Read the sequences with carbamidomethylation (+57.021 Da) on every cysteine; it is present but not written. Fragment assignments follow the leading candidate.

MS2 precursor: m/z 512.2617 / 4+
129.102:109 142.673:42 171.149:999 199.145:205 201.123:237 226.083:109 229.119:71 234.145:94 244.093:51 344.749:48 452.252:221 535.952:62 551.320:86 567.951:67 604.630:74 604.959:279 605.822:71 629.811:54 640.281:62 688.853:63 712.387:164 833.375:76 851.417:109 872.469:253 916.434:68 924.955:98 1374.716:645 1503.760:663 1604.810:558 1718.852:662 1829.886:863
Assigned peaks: 129.102 is y1-H2O | 171.149 is a2 | 199.145 is b2 | 201.123 is VE-CO internal | 226.083 is EN-H2O internal | 229.119 is VE internal | 234.145 is y2 | 244.093 is EN internal | 452.252 is y4 | 551.320 is y5 | 851.417 is y16-NH3++ | 872.469 is y8 | 1374.716 is y13 | 1503.760 is y14 | 1604.810 is y15 | 1718.852 is y16 | 1829.886 is y17-H2O
Best match: VVENTEGSRTTPSHVAFSK
Reliability: very strong, 99%
Formula: C87H140N26O31; Monoisotopic mass: 2045.0178 Da; Precursor error: -0.0 ppm; Explained intensity: 83%; Neutral mass: 2045.018 Da; Stretches of unproven order: G7-T11, P12-H14, A16-F17, S18-K19

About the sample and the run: Species in the dataset: Spodoptera frugiperda and Trichoplusia ni. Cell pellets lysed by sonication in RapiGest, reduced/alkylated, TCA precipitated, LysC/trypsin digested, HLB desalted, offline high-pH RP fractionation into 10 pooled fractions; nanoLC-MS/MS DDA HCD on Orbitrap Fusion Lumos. Sample details: strain: High Five; material: cells; extract: tryptic peptides, high pH reversed-phase prefractionated; method: MaxQuant Andromeda peak list, HCD FTMS. For digestion, trypsin was used. The software merged each recognised isotope cluster into one peak at charge 1.